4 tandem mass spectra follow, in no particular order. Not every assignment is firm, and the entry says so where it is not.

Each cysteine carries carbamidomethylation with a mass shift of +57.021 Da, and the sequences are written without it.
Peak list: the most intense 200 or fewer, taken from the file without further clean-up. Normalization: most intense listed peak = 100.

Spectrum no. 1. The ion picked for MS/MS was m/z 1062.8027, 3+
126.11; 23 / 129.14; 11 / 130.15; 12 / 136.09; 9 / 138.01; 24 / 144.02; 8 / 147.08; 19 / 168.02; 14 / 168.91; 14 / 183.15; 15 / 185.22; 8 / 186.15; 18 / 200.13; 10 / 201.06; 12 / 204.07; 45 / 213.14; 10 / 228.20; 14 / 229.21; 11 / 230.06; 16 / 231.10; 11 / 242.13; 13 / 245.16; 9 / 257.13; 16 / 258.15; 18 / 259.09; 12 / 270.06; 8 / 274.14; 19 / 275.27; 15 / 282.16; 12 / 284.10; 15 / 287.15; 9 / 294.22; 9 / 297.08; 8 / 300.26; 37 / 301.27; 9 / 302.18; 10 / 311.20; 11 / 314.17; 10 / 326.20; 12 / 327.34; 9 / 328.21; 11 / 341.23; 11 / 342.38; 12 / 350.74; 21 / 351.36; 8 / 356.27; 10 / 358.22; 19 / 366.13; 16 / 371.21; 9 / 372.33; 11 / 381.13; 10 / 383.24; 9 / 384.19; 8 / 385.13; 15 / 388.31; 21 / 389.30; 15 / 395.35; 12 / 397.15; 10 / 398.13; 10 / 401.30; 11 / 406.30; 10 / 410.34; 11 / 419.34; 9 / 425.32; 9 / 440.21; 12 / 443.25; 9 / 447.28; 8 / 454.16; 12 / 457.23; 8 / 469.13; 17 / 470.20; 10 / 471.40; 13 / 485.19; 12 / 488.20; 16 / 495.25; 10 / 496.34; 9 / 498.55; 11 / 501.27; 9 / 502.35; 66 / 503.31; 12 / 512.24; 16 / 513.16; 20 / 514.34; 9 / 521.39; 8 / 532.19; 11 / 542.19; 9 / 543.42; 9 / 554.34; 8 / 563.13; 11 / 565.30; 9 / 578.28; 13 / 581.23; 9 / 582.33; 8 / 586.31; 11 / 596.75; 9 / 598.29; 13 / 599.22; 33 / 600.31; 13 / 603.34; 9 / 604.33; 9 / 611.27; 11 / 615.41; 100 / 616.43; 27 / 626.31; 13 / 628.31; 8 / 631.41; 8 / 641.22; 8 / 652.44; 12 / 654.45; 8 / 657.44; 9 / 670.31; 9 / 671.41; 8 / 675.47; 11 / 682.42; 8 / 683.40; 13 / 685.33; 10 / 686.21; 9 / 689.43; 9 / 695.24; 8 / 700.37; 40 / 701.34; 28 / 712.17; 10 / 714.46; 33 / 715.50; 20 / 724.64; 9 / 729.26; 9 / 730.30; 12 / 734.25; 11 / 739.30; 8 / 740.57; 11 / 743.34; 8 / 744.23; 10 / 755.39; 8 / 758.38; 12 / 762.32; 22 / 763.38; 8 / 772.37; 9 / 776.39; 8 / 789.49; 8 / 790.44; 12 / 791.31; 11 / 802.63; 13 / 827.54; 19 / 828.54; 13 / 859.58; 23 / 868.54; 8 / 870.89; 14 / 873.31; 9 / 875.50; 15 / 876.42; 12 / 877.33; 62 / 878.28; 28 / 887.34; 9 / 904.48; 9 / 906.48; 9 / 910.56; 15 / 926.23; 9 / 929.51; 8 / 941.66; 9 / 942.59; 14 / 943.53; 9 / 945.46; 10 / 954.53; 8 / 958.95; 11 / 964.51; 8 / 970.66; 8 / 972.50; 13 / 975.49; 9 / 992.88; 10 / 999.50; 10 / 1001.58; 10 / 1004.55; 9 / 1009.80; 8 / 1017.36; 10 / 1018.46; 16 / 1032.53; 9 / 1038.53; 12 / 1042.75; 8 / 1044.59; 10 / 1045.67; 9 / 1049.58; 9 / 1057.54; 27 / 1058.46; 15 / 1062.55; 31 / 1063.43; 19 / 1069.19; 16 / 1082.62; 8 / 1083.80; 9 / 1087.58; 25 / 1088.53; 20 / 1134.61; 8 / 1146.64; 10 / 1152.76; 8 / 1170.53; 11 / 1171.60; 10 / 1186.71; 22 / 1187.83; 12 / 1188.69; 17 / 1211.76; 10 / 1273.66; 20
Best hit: SPDLGEYDPLTQADS(+79.97)DESEDDLVLNLQK
Est. probability: 0.50
Could also be: SPDLGEYDPLT(+79.97)QADSDESEDDLVLNLQK (0.45)
Localization is not certain.
Fragment assignments (first sequence): 147.08 [y1]; 388.31 [y3]; 502.35 [y4]; 615.41 [y5]; 714.46 [y6]; 827.54 [y7]; 942.59 [y8]; 1057.54 [y9]; 1186.71 [y10]; 1273.66 [y11]; 599.22 [b6]; 762.32 [b7]; 877.33 [b8]; 1087.58 [b10]; 282.16 [b3-H2O]; 581.23 [b6-H2O]; 1170.53 [b11-H2O]; 300.26 [b3 or b6^2+]; 136.09 [immonium Y]; 503.31 [y4 isotope]; 600.31 [b6 isotope]; 616.43 [y5 isotope]; 715.50 [y6 isotope]; 763.38 [b7 isotope]; 828.54 [y7 isotope]; 878.28 [b8 isotope]; 943.53 [y8 isotope]; 1058.46 [y9 isotope]; 1088.53 [b10 isotope]; 1171.60 [b11-H2O isotope]; 1187.83 [y10 isotope]

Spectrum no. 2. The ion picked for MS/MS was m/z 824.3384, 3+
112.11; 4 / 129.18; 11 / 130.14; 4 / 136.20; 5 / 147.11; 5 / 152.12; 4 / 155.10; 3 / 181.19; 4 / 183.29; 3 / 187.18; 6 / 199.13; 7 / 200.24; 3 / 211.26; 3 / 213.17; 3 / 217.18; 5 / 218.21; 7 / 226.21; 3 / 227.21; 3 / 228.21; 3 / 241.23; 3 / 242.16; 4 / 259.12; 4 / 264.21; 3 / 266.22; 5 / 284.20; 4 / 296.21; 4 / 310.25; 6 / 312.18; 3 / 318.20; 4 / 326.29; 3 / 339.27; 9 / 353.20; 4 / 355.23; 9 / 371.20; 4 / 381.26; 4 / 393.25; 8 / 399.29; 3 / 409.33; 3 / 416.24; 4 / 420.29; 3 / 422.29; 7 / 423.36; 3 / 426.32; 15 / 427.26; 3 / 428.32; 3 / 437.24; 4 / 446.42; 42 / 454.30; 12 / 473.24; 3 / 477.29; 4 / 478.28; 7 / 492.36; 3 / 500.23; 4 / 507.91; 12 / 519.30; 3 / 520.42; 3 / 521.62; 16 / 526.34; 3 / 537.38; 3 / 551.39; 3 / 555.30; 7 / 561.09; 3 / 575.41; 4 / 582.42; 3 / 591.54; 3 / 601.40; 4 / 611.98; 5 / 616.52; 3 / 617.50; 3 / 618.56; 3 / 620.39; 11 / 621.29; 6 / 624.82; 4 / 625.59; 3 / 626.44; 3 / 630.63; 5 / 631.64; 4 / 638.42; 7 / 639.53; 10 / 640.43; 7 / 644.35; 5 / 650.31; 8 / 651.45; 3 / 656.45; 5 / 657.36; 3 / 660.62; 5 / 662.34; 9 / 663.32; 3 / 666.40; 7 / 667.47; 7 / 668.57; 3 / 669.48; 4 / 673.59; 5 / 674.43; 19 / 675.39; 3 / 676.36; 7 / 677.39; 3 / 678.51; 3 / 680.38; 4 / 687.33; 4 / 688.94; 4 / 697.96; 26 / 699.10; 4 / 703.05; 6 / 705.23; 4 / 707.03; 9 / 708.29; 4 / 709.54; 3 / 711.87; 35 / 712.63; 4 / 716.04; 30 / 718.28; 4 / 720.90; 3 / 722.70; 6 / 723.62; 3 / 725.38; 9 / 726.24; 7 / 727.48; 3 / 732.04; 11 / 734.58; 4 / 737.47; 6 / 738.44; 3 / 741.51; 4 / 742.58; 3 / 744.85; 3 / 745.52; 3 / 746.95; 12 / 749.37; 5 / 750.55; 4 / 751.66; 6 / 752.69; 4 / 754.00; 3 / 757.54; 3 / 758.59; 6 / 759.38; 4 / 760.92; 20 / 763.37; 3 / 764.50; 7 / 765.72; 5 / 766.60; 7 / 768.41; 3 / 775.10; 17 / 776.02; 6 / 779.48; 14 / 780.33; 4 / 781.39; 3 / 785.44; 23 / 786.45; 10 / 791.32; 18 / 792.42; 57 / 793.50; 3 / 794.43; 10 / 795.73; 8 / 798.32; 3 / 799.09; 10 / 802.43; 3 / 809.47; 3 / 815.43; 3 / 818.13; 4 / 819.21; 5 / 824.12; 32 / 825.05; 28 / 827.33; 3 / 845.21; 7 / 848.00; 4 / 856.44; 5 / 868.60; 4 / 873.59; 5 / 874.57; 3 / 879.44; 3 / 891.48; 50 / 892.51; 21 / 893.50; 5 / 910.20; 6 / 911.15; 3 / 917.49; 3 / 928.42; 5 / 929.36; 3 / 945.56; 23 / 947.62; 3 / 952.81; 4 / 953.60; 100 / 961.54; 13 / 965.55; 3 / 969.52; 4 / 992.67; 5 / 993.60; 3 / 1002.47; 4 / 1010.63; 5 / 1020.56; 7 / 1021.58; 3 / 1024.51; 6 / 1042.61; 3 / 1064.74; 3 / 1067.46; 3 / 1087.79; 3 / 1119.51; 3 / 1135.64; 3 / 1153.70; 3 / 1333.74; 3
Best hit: ESPLQT(+79.97)PTEDGSEEPGSETSDAK
Est. probability: 0.45
Could also be: ESPLQTPT(+79.97)EDGSEEPGSETSDAK (0.30); ESPLQTPTEDGS(+79.97)EEPGSETSDAK (0.15)
Localization is not certain.
Fragment assignments (first sequence): 147.11 [y1]; 218.21 [y2]; 420.29 [y4]; 650.31 [y6]; 794.43 [y8]; 891.48 [y9]; 446.42 [y9^2+]; 555.30 [b5]; 129.18 [y1-H2O]; 651.45 [y6 isotope]; 892.51 [y9 isotope]

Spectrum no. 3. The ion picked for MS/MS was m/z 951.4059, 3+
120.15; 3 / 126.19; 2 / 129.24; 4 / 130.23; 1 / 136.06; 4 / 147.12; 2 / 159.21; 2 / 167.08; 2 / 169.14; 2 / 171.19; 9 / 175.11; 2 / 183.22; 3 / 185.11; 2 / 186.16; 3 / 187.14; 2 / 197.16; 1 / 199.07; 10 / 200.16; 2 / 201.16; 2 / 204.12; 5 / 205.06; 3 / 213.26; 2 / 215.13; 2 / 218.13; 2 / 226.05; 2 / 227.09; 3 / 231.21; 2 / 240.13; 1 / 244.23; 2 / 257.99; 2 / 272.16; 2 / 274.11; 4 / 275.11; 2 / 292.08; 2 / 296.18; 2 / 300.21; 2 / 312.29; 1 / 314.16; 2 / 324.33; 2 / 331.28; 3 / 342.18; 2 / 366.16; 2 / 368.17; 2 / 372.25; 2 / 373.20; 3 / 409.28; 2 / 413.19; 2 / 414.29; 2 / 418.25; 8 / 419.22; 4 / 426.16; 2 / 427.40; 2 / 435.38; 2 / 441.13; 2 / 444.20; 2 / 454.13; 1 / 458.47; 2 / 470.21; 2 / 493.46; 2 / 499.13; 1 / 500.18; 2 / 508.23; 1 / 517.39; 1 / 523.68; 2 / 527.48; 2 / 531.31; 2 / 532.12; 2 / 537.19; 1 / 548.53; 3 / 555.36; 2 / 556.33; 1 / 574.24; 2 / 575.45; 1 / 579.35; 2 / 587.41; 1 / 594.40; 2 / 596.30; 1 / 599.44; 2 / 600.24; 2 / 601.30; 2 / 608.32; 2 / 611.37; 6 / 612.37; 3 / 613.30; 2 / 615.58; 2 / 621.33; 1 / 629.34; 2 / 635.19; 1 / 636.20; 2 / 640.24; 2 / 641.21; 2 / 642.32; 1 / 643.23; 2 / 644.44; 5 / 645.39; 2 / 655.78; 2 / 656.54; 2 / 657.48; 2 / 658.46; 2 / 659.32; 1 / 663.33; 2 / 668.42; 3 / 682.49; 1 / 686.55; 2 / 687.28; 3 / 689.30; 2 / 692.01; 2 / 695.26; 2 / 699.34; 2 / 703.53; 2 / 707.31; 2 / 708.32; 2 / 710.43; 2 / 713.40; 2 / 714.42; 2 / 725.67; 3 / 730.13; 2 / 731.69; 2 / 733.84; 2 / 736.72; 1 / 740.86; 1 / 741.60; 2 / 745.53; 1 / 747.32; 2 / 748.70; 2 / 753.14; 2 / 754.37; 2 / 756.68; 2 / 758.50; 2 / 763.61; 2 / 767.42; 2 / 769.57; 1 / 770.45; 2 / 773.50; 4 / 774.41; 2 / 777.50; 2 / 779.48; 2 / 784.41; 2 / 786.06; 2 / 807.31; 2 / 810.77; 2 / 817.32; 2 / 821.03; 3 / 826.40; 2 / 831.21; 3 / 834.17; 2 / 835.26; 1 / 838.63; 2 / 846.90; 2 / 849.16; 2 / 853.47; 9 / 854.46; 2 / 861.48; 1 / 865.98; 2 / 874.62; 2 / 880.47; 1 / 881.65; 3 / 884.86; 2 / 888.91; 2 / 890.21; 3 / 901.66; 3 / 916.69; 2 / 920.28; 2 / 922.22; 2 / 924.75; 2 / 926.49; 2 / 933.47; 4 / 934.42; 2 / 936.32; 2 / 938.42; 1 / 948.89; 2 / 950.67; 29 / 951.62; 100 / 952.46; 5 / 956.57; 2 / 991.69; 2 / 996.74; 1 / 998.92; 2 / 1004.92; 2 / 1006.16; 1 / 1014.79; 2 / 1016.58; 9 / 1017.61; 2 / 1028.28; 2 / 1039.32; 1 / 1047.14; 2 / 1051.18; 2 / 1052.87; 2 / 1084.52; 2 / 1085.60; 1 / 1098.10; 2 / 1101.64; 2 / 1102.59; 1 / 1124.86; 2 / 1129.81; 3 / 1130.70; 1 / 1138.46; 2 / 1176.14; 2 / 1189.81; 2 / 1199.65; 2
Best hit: VVIDSDTEDS(+79.97)GS(+79.97)DENLDQELLSLAK
Est. probability: 0.40
Could also be: VVIDS(+79.97)DTEDSGS(+79.97)DENLDQELLSLAK (0.20); VVIDSDT(+79.97)EDSGS(+79.97)DENLDQELLSLAK (0.20); VVIDSDT(+79.97)EDS(+79.97)GSDENLDQELLSLAK (0.05)
Localization is not certain.
Fragment assignments (first sequence): 147.12 [y1]; 218.13 [y2]; 331.28 [y3]; 418.25 [y4]; 531.31 [y5]; 644.44 [y6]; 773.50 [y7]; 901.66 [y8]; 1016.58 [y9]; 199.07 [b2]; 312.29 [b3]; 629.34 [b6]; 409.28 [b4-H2O]; 611.37 [b6-H2O]; 853.47 [b15-H2O^2+]; 171.19 [a2]; 645.39 [y6 isotope]; 774.41 [y7 isotope]; 1017.61 [y9 isotope]

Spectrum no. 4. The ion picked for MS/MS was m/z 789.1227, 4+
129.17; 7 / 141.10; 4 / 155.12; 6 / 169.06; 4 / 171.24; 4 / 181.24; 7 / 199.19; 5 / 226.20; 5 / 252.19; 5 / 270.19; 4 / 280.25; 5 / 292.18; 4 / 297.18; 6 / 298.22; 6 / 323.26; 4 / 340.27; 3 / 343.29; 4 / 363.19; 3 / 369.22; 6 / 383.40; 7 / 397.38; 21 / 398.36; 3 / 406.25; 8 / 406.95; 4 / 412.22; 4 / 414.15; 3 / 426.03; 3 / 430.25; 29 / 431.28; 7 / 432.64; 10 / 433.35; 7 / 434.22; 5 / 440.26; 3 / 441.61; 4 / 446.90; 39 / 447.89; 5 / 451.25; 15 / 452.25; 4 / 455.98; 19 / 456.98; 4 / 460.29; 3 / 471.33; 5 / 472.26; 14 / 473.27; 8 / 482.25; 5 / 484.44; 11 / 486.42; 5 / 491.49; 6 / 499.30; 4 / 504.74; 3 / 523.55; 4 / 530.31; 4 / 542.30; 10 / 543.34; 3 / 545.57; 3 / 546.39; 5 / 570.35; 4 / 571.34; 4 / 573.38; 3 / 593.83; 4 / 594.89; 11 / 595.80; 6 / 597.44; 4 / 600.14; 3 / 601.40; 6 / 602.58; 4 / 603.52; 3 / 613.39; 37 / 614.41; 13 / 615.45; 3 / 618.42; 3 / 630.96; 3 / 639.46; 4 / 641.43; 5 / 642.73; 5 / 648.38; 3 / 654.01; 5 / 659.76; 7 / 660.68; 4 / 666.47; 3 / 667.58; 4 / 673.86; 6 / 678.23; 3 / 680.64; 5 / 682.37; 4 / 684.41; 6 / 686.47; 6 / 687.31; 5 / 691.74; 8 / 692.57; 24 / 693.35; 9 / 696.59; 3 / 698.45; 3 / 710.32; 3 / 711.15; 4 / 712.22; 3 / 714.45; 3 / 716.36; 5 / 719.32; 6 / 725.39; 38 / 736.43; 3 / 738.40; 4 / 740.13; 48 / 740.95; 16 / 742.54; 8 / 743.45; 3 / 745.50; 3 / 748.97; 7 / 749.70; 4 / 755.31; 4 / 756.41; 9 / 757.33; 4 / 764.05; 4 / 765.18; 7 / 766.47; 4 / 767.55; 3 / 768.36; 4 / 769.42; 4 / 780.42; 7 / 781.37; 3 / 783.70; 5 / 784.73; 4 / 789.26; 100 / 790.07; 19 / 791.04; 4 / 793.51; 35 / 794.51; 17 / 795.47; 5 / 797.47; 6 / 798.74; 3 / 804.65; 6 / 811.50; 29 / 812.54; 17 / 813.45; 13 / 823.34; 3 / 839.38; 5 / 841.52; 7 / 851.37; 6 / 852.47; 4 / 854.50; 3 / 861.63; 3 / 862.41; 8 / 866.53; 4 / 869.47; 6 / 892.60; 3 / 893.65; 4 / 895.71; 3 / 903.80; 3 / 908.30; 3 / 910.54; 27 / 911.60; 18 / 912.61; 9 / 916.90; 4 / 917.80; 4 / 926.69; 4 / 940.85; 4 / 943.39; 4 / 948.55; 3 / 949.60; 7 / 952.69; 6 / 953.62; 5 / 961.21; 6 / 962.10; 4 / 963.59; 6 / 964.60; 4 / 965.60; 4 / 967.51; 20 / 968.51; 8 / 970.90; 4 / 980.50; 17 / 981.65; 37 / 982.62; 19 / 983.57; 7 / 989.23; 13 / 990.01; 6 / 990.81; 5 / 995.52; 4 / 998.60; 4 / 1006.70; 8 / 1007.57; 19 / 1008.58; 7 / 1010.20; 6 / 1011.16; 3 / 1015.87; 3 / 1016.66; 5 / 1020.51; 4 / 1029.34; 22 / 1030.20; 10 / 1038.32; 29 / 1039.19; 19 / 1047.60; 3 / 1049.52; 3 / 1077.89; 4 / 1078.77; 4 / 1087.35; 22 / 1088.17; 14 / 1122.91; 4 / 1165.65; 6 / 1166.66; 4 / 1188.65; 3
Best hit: KAEAAAAPTVAPGPAQPGHVS(+79.97)PTPATTS(+79.97)PGEK
Est. probability: 0.45
Could also be: KAEAAAAPTVAPGPAQPGHVSPT(+79.97)PATTS(+79.97)PGEK (0.25); KAEAAAAPTVAPGPAQPGHVS(+79.97)PTPATT(+79.97)SPGEK (0.05)
Localization is not certain.
Fragment assignments (first sequence): 430.25 [y4]; 698.45 [y6]; 967.51 [y9]; 1165.65 [y11]; 1010.20 [y19^2+]; 1087.35 [y21^2+]; 725.39 [y21^3+]; 471.33 [b5]; 542.30 [b6]; 613.39 [b7]; 811.50 [b9]; 910.54 [b10]; 455.98 [b10^2+]; 981.65 [b11]; 491.49 [b11^2+]; 129.17 [y1-H2O]; 499.30 [y5-H3PO4]; 869.47 [y9-H3PO4]; 963.59 [b11-H2O]; 793.51 [b18^2+ or b9-H2O]; 1038.32 [y21-H3PO4^2+ or y20^2+]; 431.28 [y4 isotope]; 543.34 [b6 isotope]; 614.41 [b7 isotope]; 812.54 [b9 isotope]; 968.51 [y9 isotope]; 982.62 [b11 isotope]; 1166.66 [y11 isotope]

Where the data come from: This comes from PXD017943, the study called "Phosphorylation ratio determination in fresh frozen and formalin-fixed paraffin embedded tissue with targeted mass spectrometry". The material is from Homo sapiens. The instrument in this experiment was Orbitrap Fusion Lumos. Low-resolution MS/MS; allow 0.5 m/z on fragment masses.